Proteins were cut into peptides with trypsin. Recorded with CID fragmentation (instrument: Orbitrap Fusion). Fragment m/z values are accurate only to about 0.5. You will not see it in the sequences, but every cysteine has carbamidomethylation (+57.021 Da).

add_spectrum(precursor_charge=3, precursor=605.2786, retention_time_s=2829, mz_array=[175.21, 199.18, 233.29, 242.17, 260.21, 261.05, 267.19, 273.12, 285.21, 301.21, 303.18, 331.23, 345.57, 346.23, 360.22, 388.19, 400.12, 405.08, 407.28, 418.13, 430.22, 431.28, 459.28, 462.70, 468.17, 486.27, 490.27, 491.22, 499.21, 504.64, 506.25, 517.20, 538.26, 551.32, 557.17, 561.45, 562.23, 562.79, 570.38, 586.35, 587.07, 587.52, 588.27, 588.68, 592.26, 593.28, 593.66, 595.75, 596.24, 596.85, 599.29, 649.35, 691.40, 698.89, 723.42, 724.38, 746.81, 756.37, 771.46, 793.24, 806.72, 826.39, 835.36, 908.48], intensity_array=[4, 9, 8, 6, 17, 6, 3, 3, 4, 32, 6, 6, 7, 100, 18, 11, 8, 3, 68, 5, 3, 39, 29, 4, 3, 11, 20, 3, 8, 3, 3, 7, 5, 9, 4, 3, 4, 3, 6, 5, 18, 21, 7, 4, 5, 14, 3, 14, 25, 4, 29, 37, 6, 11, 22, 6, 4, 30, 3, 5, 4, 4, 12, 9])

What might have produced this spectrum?
SGGTDVSSGVSAADEYRR 99%

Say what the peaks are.
ion	m/z
y1 +R	175.21
y2 +R	331.23
y10^2	562.23
y12^2 +SS	649.35
y13^2 +V	698.89
y14^2 +D	756.37
y16^2 +GT	835.36
b4	303.18
b5 +D	418.13
b6 +V	517.20
b8 +SS	691.40
b8^2	346.23
b14^2	596.24
b4-H2O	285.21
b5-H2O	400.12
b14-H2O^2	587.52
precursor-H2O^3	599.29

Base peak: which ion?
m/z: 346.23 | Ion: b8^2 | Description: the first 8 residues (SGGTDVSS), charge 2+

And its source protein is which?
Uncharacterized protein (AB1Y20_008040, A0AB34ITG7), residues 417 to 434.

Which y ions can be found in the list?
y1, y2, y10, y12, y13, y14 and y16.

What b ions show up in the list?
b4, b5, b6, b8 and b14.